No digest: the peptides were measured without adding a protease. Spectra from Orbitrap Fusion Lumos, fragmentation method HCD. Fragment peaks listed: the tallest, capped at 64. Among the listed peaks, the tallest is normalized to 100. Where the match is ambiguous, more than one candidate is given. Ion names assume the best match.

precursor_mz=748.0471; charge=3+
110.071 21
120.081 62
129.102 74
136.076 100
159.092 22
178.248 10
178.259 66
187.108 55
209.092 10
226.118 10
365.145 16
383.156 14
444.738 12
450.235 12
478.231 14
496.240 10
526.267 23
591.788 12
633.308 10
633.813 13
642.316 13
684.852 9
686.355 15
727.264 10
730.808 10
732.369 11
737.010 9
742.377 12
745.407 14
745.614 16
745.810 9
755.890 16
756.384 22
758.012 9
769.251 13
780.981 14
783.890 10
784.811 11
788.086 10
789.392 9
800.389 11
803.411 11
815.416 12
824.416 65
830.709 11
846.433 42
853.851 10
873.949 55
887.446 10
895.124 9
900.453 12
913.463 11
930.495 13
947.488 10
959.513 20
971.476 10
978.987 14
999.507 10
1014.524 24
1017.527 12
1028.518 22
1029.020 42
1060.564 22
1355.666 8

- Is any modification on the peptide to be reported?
  Yes - cyclisation to pyroglutamate on the N-terminus.

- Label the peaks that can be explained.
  [(187.108, "y2 +PA"), (846.433, "y8"), (959.513, "y9 +I"), (1060.564, "y10 +T"), (755.890, "y13²⁺ +RYM"), (824.416, "y14²⁺ +H"), (873.949, "y15²⁺ +V"), (930.495, "y16²⁺ +I"), (1017.527, "y18²⁺ +SS"), (209.092, "b2 +(pyro)-QP"), (383.156, "b4 +SS"), (496.240, "b5 +I"), (732.369, "b7 +VH"), (444.738, "b8²⁺ +R"), (526.267, "b9²⁺ +Y"), (591.788, "b10²⁺ +M"), (642.316, "b11²⁺ +T"), (978.987, "b17²⁺"), (1028.518, "b18²⁺ +V"), (815.416, "y14-H2O²⁺"), (365.145, "b4-H2O"), (478.231, "b5-H2O"), (633.308, "b11-H2O²⁺"), (783.890, "b14-H2O²⁺"), (742.377, "parent-NH3³⁺"), (110.071, "H immonium"), (136.076, "Y immonium"), (633.813, "b11-H2O²⁺ 13C"), (756.384, "y13²⁺ 13C"), (1029.020, "b18²⁺ 13C")]

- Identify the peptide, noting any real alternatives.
  1. (pyro)-QPSSIVHRYMTITSERSVPA | 99%

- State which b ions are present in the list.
  b2, b4, b5, b7, b8, b9, b10, b11, b17 and b18.

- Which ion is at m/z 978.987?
  The identity of the m/z 978.987 peak is b17²⁺: the first 17 residues (QPSSIVHRYMTITSERS), charge 2+.